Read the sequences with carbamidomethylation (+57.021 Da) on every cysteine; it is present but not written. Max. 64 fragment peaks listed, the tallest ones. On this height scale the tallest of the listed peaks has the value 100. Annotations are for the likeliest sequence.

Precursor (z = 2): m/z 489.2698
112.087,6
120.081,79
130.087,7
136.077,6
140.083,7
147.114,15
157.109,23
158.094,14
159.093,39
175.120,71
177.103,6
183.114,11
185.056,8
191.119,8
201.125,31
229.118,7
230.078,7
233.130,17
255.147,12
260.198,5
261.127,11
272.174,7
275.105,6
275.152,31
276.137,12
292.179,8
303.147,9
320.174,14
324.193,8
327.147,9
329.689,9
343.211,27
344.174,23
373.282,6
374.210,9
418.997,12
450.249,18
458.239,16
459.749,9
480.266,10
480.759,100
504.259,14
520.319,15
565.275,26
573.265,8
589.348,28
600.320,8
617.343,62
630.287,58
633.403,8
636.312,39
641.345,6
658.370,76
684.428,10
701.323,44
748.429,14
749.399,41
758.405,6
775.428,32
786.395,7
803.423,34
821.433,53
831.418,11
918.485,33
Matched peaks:
y1 175.120
y5 658.370
y5^2 329.689
y6 821.433
b2 320.174
b4 504.259
b5 617.343
b6 803.423
y1-18 157.109
y1-17 158.094
y2-17 344.174
y5-17 641.345
b2-17 303.147
b5-17 600.320
b6-17 786.395
a2 292.179
a5 589.348
a6 775.428
precursor-18^2 480.266
precursor-17^2 480.759
internal SL-18 183.114
internal SL 201.125
internal YP-28 233.130
internal YP 261.127
immonium R-17 112.087
immonium Y 136.077
immonium W 159.093
Best candidate: RYPSLWR, almost certain, 99%
Mods: none
Molecular formula: C46H68N14O10
Monoisotopic mass: 976.5243 Da
Error: +0.8 ppm
Explained intensity: 53%
Bond coverage: 5 of 6
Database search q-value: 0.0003
Organism: Homo sapiens
Precursor neutral mass: 976.525 Da

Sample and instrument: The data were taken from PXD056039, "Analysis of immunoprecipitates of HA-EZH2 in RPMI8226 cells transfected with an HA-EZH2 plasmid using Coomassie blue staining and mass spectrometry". The biological material was derived from Homo sapiens. Experimental condition: strain: RPMI8226; material: myeloma cell line immunoprecipitate; genotype: transfected with HA-EZH2 plasmid; treatment: anti-HA immunoprecipitation (bait HA-EZH2); extract: anti-HA immunoprecipitate, SDS-PAGE gel band, trypsin digest. The digest was prepared with trypsin. Setup: LTQ Orbitrap, HCD.